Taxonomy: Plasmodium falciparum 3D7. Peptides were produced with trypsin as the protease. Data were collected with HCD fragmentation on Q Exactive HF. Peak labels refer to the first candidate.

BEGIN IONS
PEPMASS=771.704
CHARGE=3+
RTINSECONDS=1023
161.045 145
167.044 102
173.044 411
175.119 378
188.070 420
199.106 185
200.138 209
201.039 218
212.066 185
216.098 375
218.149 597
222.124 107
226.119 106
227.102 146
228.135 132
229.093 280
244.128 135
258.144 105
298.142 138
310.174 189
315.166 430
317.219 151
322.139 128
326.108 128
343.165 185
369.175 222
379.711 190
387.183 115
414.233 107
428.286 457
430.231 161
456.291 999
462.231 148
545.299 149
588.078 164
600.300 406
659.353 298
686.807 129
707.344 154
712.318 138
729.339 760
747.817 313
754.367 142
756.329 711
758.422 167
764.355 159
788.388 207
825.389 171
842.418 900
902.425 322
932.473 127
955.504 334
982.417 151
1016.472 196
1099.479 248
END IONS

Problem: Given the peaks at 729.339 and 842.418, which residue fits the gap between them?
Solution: That is a gap of 113.079, so it matches leucine or isoleucine (L/I) (residue mass 113.084).

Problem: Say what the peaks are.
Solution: 218.149 y2 | 317.219 y3 | 545.299 y5 | 659.353 y6 | 788.388 y7 | 902.425 y8 | 1016.472 y9 | 258.144 b2 | 387.183 b3 | 600.300 b5 | 729.339 b6 | 842.418 b7 | 955.504 b8 | 200.138 y2-H2O | 414.233 y4-NH3 | 369.175 b3-H2O | 712.318 b6-NH3 | 825.389 b7-NH3 | 754.367 b13-H2O(2+)

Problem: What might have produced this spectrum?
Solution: KEENVEIINNNNNENNNVAK, probability 99%

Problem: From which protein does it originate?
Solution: Uncharacterized protein (PF3D7_0706500, C0H4L6), residues 846 to 865.

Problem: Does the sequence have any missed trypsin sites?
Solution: 1 found, after K1.